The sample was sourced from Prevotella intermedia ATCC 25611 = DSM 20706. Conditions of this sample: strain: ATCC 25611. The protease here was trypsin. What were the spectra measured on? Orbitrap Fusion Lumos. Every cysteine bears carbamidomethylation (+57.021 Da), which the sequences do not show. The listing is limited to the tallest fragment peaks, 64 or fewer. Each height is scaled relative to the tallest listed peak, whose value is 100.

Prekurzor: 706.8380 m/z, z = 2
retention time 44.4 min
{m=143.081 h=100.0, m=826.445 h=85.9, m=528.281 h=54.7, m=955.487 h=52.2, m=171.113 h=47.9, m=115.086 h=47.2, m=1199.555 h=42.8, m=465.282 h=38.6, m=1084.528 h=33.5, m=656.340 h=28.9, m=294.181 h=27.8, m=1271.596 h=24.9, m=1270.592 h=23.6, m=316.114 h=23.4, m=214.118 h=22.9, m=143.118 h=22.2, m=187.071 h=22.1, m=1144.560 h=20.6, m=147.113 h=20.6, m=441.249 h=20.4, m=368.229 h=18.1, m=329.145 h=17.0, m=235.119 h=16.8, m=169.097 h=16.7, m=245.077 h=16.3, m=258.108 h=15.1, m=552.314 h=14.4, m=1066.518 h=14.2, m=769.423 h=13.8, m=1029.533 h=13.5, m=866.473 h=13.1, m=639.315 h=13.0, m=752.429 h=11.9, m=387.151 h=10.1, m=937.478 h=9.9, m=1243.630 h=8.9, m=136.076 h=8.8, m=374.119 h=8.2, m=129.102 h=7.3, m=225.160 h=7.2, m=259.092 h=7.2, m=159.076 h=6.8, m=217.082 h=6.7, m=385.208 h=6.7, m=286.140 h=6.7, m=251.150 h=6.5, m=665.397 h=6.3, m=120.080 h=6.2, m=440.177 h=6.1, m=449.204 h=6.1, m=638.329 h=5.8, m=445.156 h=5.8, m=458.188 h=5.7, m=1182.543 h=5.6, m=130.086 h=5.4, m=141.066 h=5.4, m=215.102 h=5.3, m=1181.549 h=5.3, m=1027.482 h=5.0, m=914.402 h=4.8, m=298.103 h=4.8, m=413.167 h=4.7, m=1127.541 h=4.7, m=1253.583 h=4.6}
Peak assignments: y1 147.11; y2 294.18; y3 441.25; y4 528.28; y5 656.34; y6 769.42; y7 826.45; y8 955.49; y9 1084.53; y10 1199.56; y11 1270.59; b2 143.08; b3 214.12; b4 329.15; b5 458.19; y1-H2O 129.10; y1-NH3 130.09; y5-H2O 638.33; y5-NH3 639.32; y8-H2O 937.48; y9-H2O 1066.52; y10-H2O 1181.55; b5-H2O 440.18; a2 115.09; int(GL-CO) 143.12; int(AD-CO) 159.08; int(GL) 171.11; int(AD) 187.07; int(DE-CO) 217.08; int(DE) 245.08; int(AAD) 258.11; int(EE) 259.09; int(ADE-H2O) 298.10; int(ADE) 316.11; int(DEE) 374.12; int(AADE) 387.15; int(ADEE) 445.16; immonium F 120.08; y10-H2O iso1 1182.54; y11 iso1 1271.60
Possible peptides:
1) AAADEEGLQSFFK | almost certain, 99%
Calculated monoisotopic mass: 1411.6620 Da | Share of listed intensity explained: 78% | Backbone bonds with an ion: 11 of 12